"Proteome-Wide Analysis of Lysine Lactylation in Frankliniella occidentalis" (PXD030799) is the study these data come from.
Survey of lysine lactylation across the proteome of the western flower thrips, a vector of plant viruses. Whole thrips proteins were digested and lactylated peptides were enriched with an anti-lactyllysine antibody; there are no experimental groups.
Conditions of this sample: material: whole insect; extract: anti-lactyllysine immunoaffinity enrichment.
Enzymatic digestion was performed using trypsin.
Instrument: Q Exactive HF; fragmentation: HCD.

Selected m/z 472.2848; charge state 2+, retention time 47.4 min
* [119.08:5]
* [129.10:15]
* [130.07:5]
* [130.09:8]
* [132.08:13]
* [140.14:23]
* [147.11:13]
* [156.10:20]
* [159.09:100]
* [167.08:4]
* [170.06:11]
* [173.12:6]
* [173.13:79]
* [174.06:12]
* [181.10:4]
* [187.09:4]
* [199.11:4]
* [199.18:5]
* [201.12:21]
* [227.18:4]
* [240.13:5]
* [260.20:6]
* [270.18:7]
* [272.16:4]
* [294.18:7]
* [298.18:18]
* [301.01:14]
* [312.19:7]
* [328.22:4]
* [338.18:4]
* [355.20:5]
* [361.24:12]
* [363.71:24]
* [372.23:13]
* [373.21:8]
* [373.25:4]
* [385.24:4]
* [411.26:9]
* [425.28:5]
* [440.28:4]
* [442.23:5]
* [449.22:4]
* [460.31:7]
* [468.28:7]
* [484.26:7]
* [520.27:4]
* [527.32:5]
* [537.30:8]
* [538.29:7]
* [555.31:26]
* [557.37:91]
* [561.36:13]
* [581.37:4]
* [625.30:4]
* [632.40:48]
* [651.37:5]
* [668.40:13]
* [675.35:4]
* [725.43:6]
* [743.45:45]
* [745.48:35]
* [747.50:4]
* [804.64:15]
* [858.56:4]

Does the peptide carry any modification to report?
Yes, it has lactylation on K5.

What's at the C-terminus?
Lysine [K].

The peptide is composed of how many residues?
Number of residues: 7.

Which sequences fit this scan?
SLWPK(+72.02)IK
Conf.: strong, 90%
Runners-up: none found

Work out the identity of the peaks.
y1-H2O (129.10), y1-NH3 (130.09), y1 (147.11), immonium W (159.09), a2 (173.13), b2 (201.12), y2 (260.20), internal-PK(+72.02)-CO (270.18), internal-PK(+72.02) (298.18), y5-NH3(2+) (363.71), y5(2+) (372.23), internal-PK(+72.02)I (411.26), y3 (460.31), b4 (484.26), y4 (557.37), y5 (743.45)

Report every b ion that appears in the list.
b2 and b4.

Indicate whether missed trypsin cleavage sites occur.
None.

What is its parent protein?
Multifunctional fusion protein (LOC113205495, A0A9C6XS91, Frankliniella occidentalis), residues 363 to 369.